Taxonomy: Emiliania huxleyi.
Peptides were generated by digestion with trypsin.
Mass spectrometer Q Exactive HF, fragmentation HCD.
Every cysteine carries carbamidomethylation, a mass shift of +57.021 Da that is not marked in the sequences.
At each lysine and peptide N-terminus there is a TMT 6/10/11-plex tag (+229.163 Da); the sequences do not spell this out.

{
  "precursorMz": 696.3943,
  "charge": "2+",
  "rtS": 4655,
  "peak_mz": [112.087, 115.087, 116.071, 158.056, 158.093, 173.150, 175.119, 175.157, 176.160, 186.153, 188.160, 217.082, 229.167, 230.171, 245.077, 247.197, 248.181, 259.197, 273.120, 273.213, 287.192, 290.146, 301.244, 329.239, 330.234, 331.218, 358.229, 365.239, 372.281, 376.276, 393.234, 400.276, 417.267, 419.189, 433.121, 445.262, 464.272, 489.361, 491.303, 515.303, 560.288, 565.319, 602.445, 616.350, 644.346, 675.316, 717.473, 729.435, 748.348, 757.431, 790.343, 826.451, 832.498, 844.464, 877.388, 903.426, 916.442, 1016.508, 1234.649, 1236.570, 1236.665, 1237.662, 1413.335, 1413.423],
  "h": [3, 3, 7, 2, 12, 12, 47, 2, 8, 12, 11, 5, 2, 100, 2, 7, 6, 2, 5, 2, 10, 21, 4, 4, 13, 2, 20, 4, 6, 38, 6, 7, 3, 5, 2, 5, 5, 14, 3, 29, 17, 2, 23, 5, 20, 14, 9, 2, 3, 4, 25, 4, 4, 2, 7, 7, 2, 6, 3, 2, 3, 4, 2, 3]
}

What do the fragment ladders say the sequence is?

The precursor is at m/z 696.3943, its charge is 2+, and its neutral mass is 1390.774 Da.

y series, reading in from the C-terminus, initial value water plus a proton (19.018):
y1 376.276: +357.258 = K(+229.16)
y2 489.361: +113.085 = L/I
y3 602.445: +113.084 = L/I
y4 717.473: +115.028 = D
y5 832.498: +115.025 = D
From the last y ion to the whole peptide (MH+): 559.28 = an open gap

Reading from the N-terminal end, the b series starts at a proton (1.007):
b1 358.229: +357.222 = Q with the terminal +229.16
b2 445.262: +87.033 = S
b3 560.288: +115.026 = D
b4 675.316: +115.028 = D
b5 790.343: +115.027 = D
b6 903.426: +113.083 = L/I
b7 1016.508: +113.082 = L/I
Subtracting water and the last b ion from MH+: 357.26 = K(+229.16)

We match the spectrum to QSDDDILK, calculated mass 1390.771 Da. The ladders do not distinguish L from I.

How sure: 99%
Annotated peaks: 230.171 [cleaved tag], 376.276 [y1], 790.343 [b5], 602.445 [y3], 358.229 [b1], 560.288 [b3], 489.361 [y2], 675.316 [b4], 330.234 [a1], 717.473 [y4], 903.426 [b6], 1016.508 [b7], 445.262 [b2], 832.498 [y5], 417.267 [a2], 433.121 [int(SDDD)]